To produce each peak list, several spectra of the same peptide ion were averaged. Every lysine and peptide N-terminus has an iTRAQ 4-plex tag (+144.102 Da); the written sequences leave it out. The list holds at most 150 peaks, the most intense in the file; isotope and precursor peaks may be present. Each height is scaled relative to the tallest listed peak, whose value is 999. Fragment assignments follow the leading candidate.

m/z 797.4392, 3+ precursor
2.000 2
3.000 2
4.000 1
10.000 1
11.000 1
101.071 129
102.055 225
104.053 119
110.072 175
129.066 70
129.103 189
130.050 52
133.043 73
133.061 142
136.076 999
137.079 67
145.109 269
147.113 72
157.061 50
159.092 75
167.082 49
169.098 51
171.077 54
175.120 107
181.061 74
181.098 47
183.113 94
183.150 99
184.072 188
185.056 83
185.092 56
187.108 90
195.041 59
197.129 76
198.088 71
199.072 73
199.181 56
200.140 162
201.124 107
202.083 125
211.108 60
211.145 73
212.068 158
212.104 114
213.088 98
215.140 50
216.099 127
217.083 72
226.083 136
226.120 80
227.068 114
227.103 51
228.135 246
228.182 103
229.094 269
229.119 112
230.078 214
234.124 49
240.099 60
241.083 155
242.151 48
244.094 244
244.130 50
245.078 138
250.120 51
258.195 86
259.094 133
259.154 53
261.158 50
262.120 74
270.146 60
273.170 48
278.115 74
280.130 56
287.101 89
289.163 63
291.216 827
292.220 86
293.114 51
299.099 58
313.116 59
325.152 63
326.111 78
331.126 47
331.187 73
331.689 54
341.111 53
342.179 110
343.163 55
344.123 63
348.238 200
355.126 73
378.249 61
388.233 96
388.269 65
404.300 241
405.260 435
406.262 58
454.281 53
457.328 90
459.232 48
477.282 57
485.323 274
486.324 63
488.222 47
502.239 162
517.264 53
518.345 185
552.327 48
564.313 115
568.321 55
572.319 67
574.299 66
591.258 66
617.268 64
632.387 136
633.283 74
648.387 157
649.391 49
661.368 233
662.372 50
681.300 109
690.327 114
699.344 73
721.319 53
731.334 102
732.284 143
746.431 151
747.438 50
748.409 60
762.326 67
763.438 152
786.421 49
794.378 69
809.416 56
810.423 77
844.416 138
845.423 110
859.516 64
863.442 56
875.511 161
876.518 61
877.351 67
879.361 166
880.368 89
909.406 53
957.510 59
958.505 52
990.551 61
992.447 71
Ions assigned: imm(Y) = 136.076 | imm(Y) iso1 = 137.079 | whole tag = 145.109 | b1 = 258.195 | y1 = 291.216 | y1 iso1 = 292.220 | internal-NIN = 342.179 | y2-17 = 388.233 | y2 = 405.260 | y2 iso1 = 406.262 | a3 = 457.328 | b3 = 485.323 | b3 iso1 = 486.324 | y3 = 518.345 | y4 = 632.387 | b4 = 648.387 | b4 iso1 = 649.391 | y5 = 746.431 | y5 iso1 = 747.438 | y6 = 859.516 | b6 = 875.511 | b6 iso1 = 876.518
Potential peptides:
1. INIYNINLNNSNLNNINK - confident
Calculated mass: 2389.2957 Da | Matched intensity: 28% | Residues the ladder does not order: N2-I3, N5-I6, N7-N12

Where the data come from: The sample was sourced from Plasmodium falciparum. MS/MS fragmentation: HCD.